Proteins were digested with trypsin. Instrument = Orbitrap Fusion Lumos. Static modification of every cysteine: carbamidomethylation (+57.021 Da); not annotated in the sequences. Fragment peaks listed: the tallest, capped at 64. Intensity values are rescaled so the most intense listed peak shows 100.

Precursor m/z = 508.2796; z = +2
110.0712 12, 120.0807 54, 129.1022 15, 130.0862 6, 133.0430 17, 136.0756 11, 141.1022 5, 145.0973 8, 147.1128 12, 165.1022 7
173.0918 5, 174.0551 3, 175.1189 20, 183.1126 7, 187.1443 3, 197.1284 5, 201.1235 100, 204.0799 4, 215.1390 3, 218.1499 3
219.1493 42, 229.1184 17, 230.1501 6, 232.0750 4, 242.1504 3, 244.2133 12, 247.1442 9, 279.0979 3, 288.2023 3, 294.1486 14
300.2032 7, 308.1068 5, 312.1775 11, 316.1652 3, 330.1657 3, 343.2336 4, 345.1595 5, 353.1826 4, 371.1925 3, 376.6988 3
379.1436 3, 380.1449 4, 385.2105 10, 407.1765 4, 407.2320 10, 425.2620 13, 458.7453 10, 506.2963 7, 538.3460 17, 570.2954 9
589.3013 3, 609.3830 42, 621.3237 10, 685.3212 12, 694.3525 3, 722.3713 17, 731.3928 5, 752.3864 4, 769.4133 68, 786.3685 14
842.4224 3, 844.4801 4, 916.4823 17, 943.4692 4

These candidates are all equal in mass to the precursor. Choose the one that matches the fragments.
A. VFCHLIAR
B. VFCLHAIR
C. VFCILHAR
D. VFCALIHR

D, peptide VFCALIHR. b and y ions with a match: 8 for A, 9 for B, 8 for C and 11 for D.

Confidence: firm, 99%
Assignments: {"y_1": 175.1189, "y_2": 312.1775, "y_3": 425.2620, "y_4": 538.3460, "y_5": 609.3830, "y_6": 769.4133, "y_6^2+": 385.2105, "y_7": 916.4823, "y_7^2+": 458.7453, "b_2": 247.1442, "b_3": 407.1765, "y_6-NH3": 752.3864, "y_6-NH3^2+": 376.6988, "a_2": 219.1493, "internal-CA-CO": 204.0799, "internal-CA": 232.0750, "internal-FC": 308.1068, "internal-CAL": 345.1595, "internal-FCA": 379.1436, "imm. H": 110.0712, "imm. F": 120.0807, "imm. C(cam)": 133.0430}